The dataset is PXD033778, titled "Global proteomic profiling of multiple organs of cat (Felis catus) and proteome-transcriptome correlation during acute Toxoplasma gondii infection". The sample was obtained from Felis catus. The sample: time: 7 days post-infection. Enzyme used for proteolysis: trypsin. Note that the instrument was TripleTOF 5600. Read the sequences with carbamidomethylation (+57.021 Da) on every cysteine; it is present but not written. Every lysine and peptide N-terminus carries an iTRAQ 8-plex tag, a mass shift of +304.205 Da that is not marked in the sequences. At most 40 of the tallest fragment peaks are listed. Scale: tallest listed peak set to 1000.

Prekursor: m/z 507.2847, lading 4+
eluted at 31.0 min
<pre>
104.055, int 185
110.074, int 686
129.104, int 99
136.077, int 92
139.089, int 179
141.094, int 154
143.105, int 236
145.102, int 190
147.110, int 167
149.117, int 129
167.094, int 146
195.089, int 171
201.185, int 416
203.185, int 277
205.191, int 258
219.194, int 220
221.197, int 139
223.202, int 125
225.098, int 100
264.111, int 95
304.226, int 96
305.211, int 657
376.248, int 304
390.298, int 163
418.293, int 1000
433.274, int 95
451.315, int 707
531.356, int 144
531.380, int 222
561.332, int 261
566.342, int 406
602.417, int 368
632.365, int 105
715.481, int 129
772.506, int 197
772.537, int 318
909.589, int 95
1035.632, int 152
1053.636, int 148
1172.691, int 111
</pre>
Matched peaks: b1 at 418.293 | y1 at 451.315 | Imm-H at 110.074 | tag ion at 305.211 | y2 at 566.342 | b3 at 602.417 | b5 at 772.537 | b2 at 531.380 | Imm-M at 104.055 | internal-GH at 195.089 | a1 at 390.298 | b8-H2O at 1035.632 | b8 at 1053.636 | internal-GH-CO at 167.094 | internal-HS at 225.098 | b6 at 909.589
Interpretation: IIALGHSGFEMDK
Confidence: 99%
Formula: C77[13C]14H148N22[15N]2O25S
Theoretical neutral mass: 2025.1179 Da
Precursor mass error: -4.0 ppm
Neutral mass: 2025.110 Da